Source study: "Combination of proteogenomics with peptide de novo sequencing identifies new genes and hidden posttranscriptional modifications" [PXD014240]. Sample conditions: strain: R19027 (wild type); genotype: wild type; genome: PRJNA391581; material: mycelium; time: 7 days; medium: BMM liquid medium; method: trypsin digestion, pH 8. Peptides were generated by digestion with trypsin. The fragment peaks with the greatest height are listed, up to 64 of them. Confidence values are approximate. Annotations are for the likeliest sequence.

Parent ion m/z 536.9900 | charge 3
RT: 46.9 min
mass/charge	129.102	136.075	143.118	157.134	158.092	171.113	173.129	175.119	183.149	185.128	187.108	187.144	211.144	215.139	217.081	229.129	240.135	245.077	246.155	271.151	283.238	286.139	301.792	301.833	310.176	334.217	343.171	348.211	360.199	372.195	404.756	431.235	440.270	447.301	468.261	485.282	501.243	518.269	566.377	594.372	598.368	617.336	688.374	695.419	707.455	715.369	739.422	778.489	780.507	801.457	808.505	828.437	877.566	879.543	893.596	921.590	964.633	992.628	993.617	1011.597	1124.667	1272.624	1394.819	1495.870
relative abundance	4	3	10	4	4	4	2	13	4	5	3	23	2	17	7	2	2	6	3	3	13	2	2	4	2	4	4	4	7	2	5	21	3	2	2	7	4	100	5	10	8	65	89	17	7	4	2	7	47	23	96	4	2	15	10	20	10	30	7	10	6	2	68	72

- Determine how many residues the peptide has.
  The peptide is 16 residues long.

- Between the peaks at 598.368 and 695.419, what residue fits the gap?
  The observed gap, 97.051, agrees with the residue mass of proline (P), 97.053.

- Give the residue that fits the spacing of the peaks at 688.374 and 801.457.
  Difference 113.083, in line with leucine or isoleucine (L/I) (residue mass 113.084).

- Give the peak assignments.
  AV-CO internal = 143.118; IA-CO internal = 157.134; y1-NH3 = 158.092; AV internal = 171.113; y1 = 175.119; LP-CO internal = 183.149; IA internal = 185.128; VS internal = 187.108; a2 = 187.144; LP internal = 211.144; b2 = 215.139; y2-NH3 = 229.129; y2 = 246.155; GGR internal = 271.151; y3-NH3 = 343.171; b7++ = 348.211; y3 = 360.199; b8++ = 404.756; y4 = 431.235; b5-NH3 = 468.261; b5 = 485.282; y5-NH3 = 501.243; y5 = 518.269; b6 = 598.368; y6 = 617.336; y7 = 688.374; b7 = 695.419; a8 = 780.507; y8 = 801.457; b8 = 808.505; a9 = 893.596; b9 = 921.590; a10 = 964.633; b10 = 992.628; y10 = 1011.597; y11 = 1124.667; y14 = 1394.819; y15 = 1495.870

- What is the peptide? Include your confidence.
  ITGGRLPIIAVSANAR (prob. 99%)

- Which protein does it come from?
  Histidine kinase group protein (SMACR_02891, A0A8S8ZH53), residues 1423 to 1438.